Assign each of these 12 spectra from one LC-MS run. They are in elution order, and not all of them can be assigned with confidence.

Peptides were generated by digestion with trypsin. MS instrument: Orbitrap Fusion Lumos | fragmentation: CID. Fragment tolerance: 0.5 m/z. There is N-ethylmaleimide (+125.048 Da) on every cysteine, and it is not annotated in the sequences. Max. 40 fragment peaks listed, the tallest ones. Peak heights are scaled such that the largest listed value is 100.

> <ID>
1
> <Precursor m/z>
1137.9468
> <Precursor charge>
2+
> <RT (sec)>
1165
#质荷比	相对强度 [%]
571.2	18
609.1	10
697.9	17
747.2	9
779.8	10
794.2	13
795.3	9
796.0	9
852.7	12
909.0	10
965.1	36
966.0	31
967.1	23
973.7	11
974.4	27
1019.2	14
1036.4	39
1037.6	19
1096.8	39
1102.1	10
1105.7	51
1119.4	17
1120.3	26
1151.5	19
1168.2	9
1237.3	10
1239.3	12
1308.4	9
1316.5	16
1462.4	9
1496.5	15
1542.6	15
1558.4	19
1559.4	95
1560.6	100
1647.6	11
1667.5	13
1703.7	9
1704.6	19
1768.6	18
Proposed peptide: no reliable match

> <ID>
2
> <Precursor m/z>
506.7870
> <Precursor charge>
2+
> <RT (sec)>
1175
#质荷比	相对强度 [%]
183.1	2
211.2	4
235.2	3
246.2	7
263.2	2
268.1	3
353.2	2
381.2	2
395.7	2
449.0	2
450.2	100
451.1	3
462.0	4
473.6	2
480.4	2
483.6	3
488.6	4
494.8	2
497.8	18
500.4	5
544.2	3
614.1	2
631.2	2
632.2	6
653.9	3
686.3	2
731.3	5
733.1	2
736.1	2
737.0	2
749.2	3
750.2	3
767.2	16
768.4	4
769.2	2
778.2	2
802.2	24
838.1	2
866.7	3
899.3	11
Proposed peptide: IPAVQEEVK - 0.95
Fragment ions: y2+ at 246.2, y5+ at 632.2, y6+ at 731.3, y7+ at 802.2, y8+ at 899.3, y8++ at 450.2, b2+ at 211.2, b4+ at 381.2, b7+ at 767.2, b7-H2O+ at 749.2, b7-NH3+ at 750.2, a2+ at 183.1, prec-H2O++ at 497.8, b7+ isotope at 768.4

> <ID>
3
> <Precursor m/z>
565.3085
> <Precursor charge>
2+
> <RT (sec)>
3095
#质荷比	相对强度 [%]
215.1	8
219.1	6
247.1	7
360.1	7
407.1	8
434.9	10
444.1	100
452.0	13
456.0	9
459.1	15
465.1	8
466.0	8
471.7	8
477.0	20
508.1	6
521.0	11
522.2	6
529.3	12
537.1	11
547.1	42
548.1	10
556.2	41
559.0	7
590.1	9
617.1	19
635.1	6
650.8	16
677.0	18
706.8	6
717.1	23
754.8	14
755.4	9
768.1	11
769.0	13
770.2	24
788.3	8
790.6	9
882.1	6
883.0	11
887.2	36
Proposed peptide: ELPISIDASGK - 0.90
Fragment ions: y5+ at 477.0, y6+ at 590.1, y7+ at 677.0, y9+ at 887.2, y9++ at 444.1, b7+ at 768.1, y5-H2O+ at 459.1, b4-H2O+ at 434.9, b6-H2O+ at 635.1, a2+ at 215.1, prec-H2O++ at 556.2

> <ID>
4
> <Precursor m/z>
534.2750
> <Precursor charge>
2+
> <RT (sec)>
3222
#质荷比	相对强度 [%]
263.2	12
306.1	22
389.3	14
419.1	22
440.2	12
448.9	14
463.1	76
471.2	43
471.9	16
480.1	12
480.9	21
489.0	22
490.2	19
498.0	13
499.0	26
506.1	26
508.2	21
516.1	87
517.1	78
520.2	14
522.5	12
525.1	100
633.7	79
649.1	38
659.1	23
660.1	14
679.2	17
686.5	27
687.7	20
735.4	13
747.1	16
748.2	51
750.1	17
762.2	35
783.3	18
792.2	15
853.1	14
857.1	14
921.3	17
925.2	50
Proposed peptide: AAYLEMLEK - 0.99
Fragment ions: y3+ at 389.3, y4+ at 520.2, y5+ at 649.1, y6+ at 762.2, y7+ at 925.2, y7++ at 463.1, y8++ at 499.0, b3+ at 306.1, b4+ at 419.1, b6+ at 679.2, b7+ at 792.2, b8+ at 921.3, prec-H2O++ at 525.1

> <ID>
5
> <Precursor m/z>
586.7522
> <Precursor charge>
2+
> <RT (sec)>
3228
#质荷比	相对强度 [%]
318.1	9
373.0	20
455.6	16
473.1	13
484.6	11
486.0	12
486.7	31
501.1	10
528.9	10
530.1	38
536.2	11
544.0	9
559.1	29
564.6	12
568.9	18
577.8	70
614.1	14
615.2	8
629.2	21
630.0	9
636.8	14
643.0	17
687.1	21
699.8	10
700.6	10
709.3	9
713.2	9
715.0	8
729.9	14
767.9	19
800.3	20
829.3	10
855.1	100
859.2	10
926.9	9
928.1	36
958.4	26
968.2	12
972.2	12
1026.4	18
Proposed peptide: FGISMEDMDK - 0.75
Fragment ions: y6+ at 767.9, y7+ at 855.1, y8+ at 968.2, y8++ at 484.6, b3+ at 318.1, b5+ at 536.2, b9+ at 1026.4, prec-H2O++ at 577.8

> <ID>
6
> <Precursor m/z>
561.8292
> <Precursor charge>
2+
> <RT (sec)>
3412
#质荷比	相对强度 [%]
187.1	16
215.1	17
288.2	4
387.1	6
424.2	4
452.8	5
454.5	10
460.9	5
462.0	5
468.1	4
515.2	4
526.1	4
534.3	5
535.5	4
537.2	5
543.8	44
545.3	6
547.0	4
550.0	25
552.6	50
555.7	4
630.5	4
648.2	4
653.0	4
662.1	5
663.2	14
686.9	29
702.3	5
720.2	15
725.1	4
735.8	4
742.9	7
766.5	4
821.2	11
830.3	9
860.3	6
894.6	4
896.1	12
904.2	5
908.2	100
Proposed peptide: TISTGIYVLR - 0.95
Fragment ions: y2+ at 288.2, y3+ at 387.1, y4+ at 550.0, y5+ at 663.2, y6+ at 720.2, y7+ at 821.2, y8+ at 908.2, y8++ at 454.5, b2+ at 215.1, a2+ at 187.1, prec-H2O++ at 552.6

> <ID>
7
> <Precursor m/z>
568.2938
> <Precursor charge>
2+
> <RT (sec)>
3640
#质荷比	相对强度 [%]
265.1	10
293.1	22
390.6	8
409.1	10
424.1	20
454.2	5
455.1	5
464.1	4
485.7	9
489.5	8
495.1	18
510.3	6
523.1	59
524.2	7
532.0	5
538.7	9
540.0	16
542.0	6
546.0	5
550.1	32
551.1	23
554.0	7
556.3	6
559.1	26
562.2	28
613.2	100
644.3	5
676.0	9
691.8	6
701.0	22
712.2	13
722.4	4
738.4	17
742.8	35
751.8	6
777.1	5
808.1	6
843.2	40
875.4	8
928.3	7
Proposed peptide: YEMVPVELR - 0.50
Fragment ions: y5+ at 613.2, y6+ at 712.2, y7+ at 843.2, b2+ at 293.1, b3+ at 424.1, b4+ at 523.1, a2+ at 265.1, a4+ at 495.1, prec-H2O++ at 559.1, b4+ isotope at 524.2

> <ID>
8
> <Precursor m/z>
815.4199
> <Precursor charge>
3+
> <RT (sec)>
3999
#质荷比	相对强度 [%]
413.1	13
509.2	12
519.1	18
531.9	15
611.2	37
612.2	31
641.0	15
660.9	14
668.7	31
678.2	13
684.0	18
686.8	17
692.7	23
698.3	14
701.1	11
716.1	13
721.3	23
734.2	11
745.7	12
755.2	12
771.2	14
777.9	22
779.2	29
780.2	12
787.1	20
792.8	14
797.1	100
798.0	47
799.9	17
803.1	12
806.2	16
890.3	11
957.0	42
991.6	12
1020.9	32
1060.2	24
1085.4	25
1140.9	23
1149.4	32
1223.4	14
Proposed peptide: no peptide assigned

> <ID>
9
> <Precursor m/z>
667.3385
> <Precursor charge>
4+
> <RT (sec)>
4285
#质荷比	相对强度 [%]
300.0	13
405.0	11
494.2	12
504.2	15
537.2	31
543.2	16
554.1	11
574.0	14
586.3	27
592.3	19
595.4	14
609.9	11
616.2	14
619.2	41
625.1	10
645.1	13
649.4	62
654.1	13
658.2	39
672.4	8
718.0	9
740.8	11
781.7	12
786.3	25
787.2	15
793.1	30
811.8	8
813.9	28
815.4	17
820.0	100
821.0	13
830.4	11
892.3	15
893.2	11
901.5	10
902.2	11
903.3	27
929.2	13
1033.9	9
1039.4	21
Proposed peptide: none found

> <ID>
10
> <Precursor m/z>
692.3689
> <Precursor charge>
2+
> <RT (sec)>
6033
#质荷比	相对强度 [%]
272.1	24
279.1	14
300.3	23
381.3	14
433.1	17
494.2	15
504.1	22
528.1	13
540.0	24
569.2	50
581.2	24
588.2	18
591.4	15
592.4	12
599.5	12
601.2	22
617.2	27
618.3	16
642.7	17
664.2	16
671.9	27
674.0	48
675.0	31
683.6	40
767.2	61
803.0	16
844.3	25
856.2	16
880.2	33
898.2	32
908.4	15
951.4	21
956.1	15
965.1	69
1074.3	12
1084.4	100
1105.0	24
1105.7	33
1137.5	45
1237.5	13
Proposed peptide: VMIAIALACEPK - 0.30
Fragment ions: y4+ at 601.2, y7+ at 856.2, y11++ at 642.7, b5+ at 528.1, b6+ at 599.5, b11+ at 1237.5, b6-H2O+ at 581.2, prec-H2O++ at 683.6

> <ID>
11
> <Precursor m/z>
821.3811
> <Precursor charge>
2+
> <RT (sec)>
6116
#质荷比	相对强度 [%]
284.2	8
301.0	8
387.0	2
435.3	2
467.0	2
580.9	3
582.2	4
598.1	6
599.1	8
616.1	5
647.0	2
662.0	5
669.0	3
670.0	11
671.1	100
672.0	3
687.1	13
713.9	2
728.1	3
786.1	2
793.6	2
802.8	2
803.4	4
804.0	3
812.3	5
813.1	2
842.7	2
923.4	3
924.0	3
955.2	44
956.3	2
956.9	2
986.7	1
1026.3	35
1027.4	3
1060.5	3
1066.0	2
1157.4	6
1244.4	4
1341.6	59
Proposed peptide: WNPSMAPYIFMER - 0.98
Fragment ions: y4+ at 582.2, y7+ at 955.2, y8+ at 1026.3, y9+ at 1157.4, y10+ at 1244.4, y11+ at 1341.6, y11++ at 671.1, b2+ at 301.0, b5+ at 616.1, b6+ at 687.1, b9+ at 1060.5, b4-H2O+ at 467.0, b5-H2O+ at 598.1, b5-NH3+ at 599.1, b6-NH3+ or b11++ at 670.0, prec-H2O++ at 812.3, y7+ isotope at 956.3, y8+ isotope at 1027.4

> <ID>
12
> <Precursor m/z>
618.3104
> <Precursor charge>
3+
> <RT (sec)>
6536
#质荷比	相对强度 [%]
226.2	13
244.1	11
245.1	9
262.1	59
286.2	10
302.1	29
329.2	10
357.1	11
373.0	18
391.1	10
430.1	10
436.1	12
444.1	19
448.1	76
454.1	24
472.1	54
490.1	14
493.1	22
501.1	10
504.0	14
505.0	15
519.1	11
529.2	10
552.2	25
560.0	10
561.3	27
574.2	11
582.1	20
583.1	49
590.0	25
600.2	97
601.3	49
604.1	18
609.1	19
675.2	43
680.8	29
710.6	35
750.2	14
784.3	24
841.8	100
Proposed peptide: GIDFAFVTMHAGLGNFR - 0.90
Fragment ions: y4+ at 493.1, y10++ at 552.2, y12++ at 675.2, y13++ at 710.6, y14++ at 784.3, y15++ at 841.8, b5+ at 504.0, b7+ at 750.2, b10++ at 560.0, b13++ at 680.8, y3+ or y8++ at 436.1